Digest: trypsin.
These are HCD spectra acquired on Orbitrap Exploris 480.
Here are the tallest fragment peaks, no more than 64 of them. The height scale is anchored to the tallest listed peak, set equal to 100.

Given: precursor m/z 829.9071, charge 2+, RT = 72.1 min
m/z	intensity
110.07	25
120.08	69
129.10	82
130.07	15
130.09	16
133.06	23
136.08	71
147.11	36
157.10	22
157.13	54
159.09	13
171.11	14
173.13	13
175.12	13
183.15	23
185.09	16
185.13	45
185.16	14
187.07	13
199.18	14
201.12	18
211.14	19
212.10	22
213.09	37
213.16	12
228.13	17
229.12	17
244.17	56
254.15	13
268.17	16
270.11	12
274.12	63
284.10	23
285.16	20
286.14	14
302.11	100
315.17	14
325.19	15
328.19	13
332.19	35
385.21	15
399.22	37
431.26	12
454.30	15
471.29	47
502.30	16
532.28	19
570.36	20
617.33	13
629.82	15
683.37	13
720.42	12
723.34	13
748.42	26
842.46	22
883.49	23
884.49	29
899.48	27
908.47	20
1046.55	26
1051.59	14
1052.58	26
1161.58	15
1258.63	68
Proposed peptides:
1. DWVPDFGPIELNEK - 99%
Monoisotopic mass: 1657.7988 Da | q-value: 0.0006
Fragment annotation:
110.07	25	?
120.08	69	imm. F
129.10	82	y1-H2O
130.07	15	?
130.09	16	y1-NH3
133.06	23	?
136.08	71	?
147.11	36	y1
157.10	22	?
157.13	54	?
159.09	13	imm. W
171.11	14	?
173.13	13	?
175.12	13	?
183.15	23	?
185.09	16	?
185.13	45	?
185.16	14	?
187.07	13	?
199.18	14	?
201.12	18	?
211.14	19	?
212.10	22	?
213.09	37	?
213.16	12	?
228.13	17	?
229.12	17	?
244.17	56	?
254.15	13	?
268.17	16	internal-GPI
270.11	12	?
274.12	63	a2
284.10	23	b2-H2O
285.16	20	?
286.14	14	?
302.11	100	b2
315.17	14	?
325.19	15	?
328.19	13	?
332.19	35	?
385.21	15	?
399.22	37	?
431.26	12	?
454.30	15	?
471.29	47	?
502.30	16	?
532.28	19	?
570.36	20	?
617.33	13	?
629.82	15	y11^2
683.37	13	?
720.42	12	?
723.34	13	?
748.42	26	?
842.46	22	y7
883.49	23	?
884.49	29	?
899.48	27	y8
908.47	20	?
1046.55	26	y9
1051.59	14	?
1052.58	26	?
1161.58	15	y10
1258.63	68	y11